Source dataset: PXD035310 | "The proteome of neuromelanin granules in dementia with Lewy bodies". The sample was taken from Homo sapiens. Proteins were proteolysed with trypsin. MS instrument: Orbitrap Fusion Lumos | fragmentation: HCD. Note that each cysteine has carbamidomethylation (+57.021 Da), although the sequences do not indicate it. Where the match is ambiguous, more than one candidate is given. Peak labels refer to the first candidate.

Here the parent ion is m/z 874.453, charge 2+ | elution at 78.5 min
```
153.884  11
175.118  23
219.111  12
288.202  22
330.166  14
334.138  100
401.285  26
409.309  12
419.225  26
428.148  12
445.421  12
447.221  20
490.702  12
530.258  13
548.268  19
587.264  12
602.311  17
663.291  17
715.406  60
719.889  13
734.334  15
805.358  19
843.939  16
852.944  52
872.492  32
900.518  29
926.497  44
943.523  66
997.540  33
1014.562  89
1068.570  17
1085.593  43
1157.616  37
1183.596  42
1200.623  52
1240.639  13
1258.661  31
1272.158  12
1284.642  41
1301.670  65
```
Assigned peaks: y1 (175.118), y2 (288.202), y3 (401.285), y6 (715.406), y7 (872.492), y8 (943.523), y9 (1014.562), y10 (1085.593), y11 (1200.623), y12 (1301.670), b2 (219.111), b3 (334.138), b4 (447.221), b5 (548.268), b6 (663.291), b7 (734.334), b8 (805.358), y8-NH3 (926.497), y9-NH3 (997.540), y10-NH3 (1068.570), y11-NH3 (1183.596), y12-NH3 (1284.642), b5-H2O (530.258), a4 (419.225), int DLT (330.166)
ID: FADLTDAAAR[Deamidated]NAELLR - 0.90
Theoretical neutral mass: 1746.8901 Da | Intensity explained: 76% | Backbone bonds with an ion: 12 of 15 | Protein match: Glial fibrillary acidic protein (GFAP, P14136) | Location: 261-276 | Taxon: Homo sapiens | Order taken from the database: F1-A2, N11-E13